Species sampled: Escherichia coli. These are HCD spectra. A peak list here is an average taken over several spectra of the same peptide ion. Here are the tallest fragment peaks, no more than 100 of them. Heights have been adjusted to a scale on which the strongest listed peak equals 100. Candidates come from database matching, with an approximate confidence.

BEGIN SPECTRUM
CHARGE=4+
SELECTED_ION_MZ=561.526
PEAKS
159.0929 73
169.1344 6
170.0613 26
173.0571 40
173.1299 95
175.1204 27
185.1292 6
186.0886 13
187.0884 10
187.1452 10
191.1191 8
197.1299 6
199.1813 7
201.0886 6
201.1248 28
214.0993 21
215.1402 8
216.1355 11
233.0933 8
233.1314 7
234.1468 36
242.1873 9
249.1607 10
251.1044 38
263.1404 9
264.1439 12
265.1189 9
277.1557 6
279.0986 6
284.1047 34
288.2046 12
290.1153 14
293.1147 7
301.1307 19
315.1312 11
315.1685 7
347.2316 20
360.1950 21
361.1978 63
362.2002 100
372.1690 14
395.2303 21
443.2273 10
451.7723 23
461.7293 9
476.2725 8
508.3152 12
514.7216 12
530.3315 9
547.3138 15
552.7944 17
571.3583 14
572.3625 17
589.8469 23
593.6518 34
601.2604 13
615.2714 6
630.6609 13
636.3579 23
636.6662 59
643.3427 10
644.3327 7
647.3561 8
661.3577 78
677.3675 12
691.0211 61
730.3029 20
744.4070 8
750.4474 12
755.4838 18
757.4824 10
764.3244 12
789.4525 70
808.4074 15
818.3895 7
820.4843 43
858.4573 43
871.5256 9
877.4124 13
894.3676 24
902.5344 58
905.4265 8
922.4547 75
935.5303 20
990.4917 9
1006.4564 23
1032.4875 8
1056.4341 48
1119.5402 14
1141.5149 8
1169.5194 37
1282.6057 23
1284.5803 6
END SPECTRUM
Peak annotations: 234.1468 is y2+, 347.2316 is y3+, 476.2725 is y4+, 547.3138 is y5+, 661.3577 is y6+, 789.4525 is y7+, 395.2303 is y7++, 902.5344 is y8+, 451.7723 is y8++, 508.3152 is y9++, 589.8469 is y10++, 647.3561 is y11++, 593.6518 is y15+++, 636.6662 is y16+++, 691.0211 is y17+++, 173.0571 is b2+, 216.1355 is y2-H2O+, 643.3427 is y6-H2O+, 644.3327 is y6-NH3+, 315.1312 is internal NAE, 443.2273 is internal KNAE
Assignment: GDYEDRVDDYIIKNAELSK
Conf.: confident, 99%
PTMs: none; Explained intensity: 30%; Cleavages seen: 13 of 18; Order not fixed by the main ion series: G1-D2, D5-D8, S18-K19